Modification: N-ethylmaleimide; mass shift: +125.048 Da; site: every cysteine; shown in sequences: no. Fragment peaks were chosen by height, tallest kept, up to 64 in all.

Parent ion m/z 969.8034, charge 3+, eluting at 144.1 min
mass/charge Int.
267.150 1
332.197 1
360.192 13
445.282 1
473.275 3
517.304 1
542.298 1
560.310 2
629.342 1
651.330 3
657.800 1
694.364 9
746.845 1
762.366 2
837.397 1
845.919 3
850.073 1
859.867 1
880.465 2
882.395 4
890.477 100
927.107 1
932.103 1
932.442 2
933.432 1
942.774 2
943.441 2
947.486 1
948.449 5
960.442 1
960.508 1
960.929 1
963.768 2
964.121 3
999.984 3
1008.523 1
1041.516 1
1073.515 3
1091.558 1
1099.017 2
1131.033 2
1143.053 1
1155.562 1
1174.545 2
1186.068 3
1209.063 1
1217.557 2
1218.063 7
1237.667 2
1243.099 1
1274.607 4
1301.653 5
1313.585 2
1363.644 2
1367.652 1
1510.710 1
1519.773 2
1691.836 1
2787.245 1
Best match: [Delta:H(2)C(2)]-IGYLSSDFGNHPTSHLM[Oxidation]QSVPGLHDR (prob. 0.40)
Measured neutral mass: 2906.388 Da
Fragment matches:
a3	332.197
b3	360.192
a4	445.282
b4	473.275
b5-H2O	542.298
b5	560.310
y6	694.364
b7	762.366
y15^2+	845.919
y23^3+	850.073
y8	880.465
b9-H2O	948.449
prec-NH3^3+	964.121
y18^2+	999.984
y9	1008.523
y19-CH4SO^2+	1041.516
y19^2+	1073.515
y10-CH4SO	1091.558
y20^2+	1131.033
y10	1155.562
y21^2+	1174.545
y22-CH4SO^2+	1186.068
y22-H2O^2+	1209.063
b11	1217.557
y22^2+	1218.063
y23^2+	1274.607

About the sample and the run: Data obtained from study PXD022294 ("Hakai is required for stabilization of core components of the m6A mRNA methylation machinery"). Taxon: Drosophila melanogaster. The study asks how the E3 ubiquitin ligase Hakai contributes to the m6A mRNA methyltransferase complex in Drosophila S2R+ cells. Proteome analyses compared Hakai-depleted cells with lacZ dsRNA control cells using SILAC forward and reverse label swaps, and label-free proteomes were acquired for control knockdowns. Enzyme: trypsin. Instrument: Q Exactive Plus (fragmentation by HCD).